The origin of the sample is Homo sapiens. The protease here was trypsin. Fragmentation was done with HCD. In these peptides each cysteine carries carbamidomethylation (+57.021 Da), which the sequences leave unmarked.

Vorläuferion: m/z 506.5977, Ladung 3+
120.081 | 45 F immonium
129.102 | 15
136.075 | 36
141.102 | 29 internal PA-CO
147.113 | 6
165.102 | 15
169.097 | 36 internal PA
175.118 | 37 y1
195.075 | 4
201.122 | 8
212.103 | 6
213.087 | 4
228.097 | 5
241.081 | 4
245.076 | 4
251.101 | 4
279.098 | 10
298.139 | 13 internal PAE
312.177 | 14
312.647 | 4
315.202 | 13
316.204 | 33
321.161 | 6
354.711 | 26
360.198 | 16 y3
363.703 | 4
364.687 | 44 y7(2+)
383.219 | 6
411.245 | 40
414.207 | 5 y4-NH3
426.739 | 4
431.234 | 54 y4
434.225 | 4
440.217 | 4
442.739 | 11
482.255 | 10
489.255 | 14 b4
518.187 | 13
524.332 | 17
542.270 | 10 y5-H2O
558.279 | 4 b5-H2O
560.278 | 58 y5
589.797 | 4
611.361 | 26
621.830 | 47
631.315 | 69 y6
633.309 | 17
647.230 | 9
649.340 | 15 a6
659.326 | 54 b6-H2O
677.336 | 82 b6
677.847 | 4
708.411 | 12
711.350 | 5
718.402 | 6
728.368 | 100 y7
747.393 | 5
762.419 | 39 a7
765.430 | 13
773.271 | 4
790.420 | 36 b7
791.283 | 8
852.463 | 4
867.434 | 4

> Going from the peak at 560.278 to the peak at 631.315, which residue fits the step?
Spacing 71.037 -> alanine (A), residue mass 71.037.

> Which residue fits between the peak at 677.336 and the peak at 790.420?
With a residue mass of 113.084, leucine or isoleucine (L/I) matches the gap of 113.084.

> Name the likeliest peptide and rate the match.
RFQGSTLPAEAANR
Estimated confidence: confident

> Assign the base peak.
Peak at m/z 728.368, assigned y7: the last 7 residues (PAEAANR), charge 1+.

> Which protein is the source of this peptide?
Trafficking protein particle complex subunit 9 (TRAPPC9, Q96Q05), residues 270 to 283.

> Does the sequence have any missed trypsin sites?
Yes, 1: after R1.

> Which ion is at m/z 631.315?
m/z 631.315 is due to y6, that is, the last 6 residues (AEAANR), charge 1+.